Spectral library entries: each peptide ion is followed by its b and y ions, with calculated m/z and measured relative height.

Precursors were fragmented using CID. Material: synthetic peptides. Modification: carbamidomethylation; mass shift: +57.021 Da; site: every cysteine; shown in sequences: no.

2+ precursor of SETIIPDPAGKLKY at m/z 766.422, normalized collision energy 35
310.176 (30) y2,
318.130 (60) b3,
423.260 (10) y3,
431.214 (130) b4,
494.777 (30) y9^2,
544.298 (140) b5,
551.355 (30) y4,
608.377 (20) y5,
658.385 (100) y12^2,
675.885 (40) b13^2,
679.414 (30) y6,
776.466 (380) y7,
891.493 (20) y8,
988.546 (999) y9,
1101.630 (160) y10,
1109.584 (20) b11,
1214.714 (20) y11,
1222.668 (100) b12,
1315.762 (10) y12

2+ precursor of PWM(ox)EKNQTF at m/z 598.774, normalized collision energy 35
267.134 (164) y2,
284.139 (588) b2,
344.660 (41) b5^2,
395.193 (55) y3,
401.681 (41) b6^2,
431.175 (356) b3,
457.208 (123) y7^2,
465.711 (164) b7^2,
509.235 (96) y4,
516.234 (999) b8^2,
550.247 (287) y8^2,
560.217 (287) b4,
637.330 (164) y5,
688.312 (205) b5,
766.373 (370) y6,
802.355 (68) b6,
913.408 (848) y7,
930.414 (246) b7,
1031.462 (41) b8,
1099.488 (110) y8

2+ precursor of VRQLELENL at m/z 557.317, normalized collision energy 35
246.145 (250) y2,
256.177 (40) b2,
370.227 (20) b6^2,
375.187 (120) y3,
384.235 (20) b3,
434.748 (60) b7^2,
488.271 (350) y4,
491.769 (999) b8^2,
497.319 (160) b4,
617.314 (80) y5,
626.362 (470) b5,
730.398 (10) y6,
739.446 (390) b6,
858.457 (40) y7,
868.489 (629) b7,
982.532 (60) b8

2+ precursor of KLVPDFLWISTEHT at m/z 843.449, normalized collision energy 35
257.124 (20) y2,
341.255 (190) b3,
487.215 (30) y4,
553.334 (80) b5,
574.247 (140) y5,
673.325 (100) y11^2,
687.331 (110) y6,
700.403 (40) b6,
722.859 (170) y12^2,
779.401 (10) y13^2,
783.919 (420) b13^2,
813.487 (140) b7,
873.410 (160) y7,
986.494 (80) y8,
999.566 (100) b8,
1112.650 (180) b9,
1133.563 (130) y9,
1199.682 (50) b10,
1248.589 (30) y10,
1300.730 (40) b11,
1345.642 (999) y11,
1429.773 (180) b12,
1444.711 (100) y12,
1557.795 (60) y13